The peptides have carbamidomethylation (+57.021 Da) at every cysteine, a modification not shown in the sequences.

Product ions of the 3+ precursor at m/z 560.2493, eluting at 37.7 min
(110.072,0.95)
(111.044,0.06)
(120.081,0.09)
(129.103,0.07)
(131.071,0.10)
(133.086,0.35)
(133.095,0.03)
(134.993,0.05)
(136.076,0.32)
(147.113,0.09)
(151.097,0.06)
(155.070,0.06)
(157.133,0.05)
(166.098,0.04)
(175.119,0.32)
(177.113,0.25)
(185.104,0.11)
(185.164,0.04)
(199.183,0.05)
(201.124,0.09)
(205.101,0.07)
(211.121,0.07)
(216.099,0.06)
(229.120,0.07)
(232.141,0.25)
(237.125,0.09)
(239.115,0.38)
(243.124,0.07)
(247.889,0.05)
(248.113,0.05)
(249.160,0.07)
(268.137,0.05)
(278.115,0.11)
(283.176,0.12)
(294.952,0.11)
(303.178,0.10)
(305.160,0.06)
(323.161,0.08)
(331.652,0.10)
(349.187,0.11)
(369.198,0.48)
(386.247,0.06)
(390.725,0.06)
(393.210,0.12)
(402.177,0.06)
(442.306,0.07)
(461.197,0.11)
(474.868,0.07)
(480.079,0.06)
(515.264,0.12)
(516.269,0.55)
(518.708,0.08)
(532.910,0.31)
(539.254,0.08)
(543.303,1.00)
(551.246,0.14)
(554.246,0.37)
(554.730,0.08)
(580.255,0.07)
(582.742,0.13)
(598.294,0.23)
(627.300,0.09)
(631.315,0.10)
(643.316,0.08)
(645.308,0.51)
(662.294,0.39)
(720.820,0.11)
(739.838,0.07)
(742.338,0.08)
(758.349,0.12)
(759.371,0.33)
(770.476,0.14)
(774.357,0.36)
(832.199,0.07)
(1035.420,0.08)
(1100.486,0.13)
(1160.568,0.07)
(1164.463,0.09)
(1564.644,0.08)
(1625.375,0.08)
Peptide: HTYLGADM(+15.99)EEFHGR - 99%
Modifications: oxidation on M8
Formula: C72H103N21O24S
Error: +3.3 ppm
Protein: Protein cereblon (CRBN, Q96SW2)
Neutral mass: 1677.726 Da
Order taken from the database: H1-T2, G5-A6
Ions assigned:
| m/z | ion |
|---|---|
| 110.072 | immonium H |
| 120.081 | immonium F |
| 136.076 | immonium Y |
| 175.119 | y1 |
| 185.104 | y3²⁺ |
| 211.121 | a2 |
| 232.141 | y2 |
| 239.115 | b2 |
| 323.161 | y5²⁺ |
| 369.198 | y3 |
| 402.177 | b3 |
| 461.197 | y7²⁺ |
| 515.264 | b4 |
| 516.269 | y4 |
| 518.708 | y8²⁺ |
| 554.246 | prec-H2O³⁺ |
| 582.742 | y10²⁺ |
| 627.300 | y5-H2O |
| 643.316 | b6 |
| 645.308 | y5 |
| 720.820 | y12²⁺ |
| 758.349 | b7 |
| 774.357 | y6 |
| 1100.486 | y10-CH4SO |
| 1164.463 | y10 |

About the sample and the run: This one is from Homo sapiens. The data were collected using HCD fragmentation.